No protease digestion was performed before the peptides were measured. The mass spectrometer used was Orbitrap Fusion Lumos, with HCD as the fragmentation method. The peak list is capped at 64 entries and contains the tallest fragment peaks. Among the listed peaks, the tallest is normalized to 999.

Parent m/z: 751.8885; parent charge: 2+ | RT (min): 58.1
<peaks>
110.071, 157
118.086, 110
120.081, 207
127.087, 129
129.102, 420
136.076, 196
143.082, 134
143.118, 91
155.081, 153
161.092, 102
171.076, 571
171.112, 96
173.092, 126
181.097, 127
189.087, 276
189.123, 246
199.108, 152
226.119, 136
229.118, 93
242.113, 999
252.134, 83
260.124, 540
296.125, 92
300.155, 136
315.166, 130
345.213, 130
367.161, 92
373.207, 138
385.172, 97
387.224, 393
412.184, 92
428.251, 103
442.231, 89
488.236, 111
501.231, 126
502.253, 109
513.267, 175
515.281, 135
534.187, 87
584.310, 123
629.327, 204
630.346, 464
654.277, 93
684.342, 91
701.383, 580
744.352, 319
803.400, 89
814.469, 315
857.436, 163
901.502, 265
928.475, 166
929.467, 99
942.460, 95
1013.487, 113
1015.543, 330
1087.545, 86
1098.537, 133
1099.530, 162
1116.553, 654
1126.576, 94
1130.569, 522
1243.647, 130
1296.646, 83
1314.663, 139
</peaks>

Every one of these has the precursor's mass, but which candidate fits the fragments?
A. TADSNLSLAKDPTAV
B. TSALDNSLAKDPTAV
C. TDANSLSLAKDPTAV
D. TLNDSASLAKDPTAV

TSALDNSLAKDPTAV, labeled B. Count the b and y ions that match: 11 for A, 17 for B, 10 for C and 10 for D.

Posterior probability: 0.99
Interpreted peaks:
118.09,y1
155.08,int TA-H2O
161.09,a2
171.08,b2-H2O
171.11,y2-H2O
173.09,int TA
181.10,int PT-H2O
189.09,b2
189.12,y2
199.11,int PT
229.12,int LD
242.11,b3-H2O
260.12,b3
300.16,int ALD
315.17,int NSL
345.21,a4
373.21,b4
385.17,int DPTA
387.22,y4
428.25,int LAKD
442.23,int KDPT
488.24,b5
502.25,y5
630.35,y6
684.34,b14-H2O++
701.38,y7
814.47,y8
901.50,y9
1015.54,y10
1098.54,b11-H2O
1099.53,b11-NH3
1116.55,b11
1130.57,y11
1243.65,y12
1296.65,b13-H2O
1314.66,b13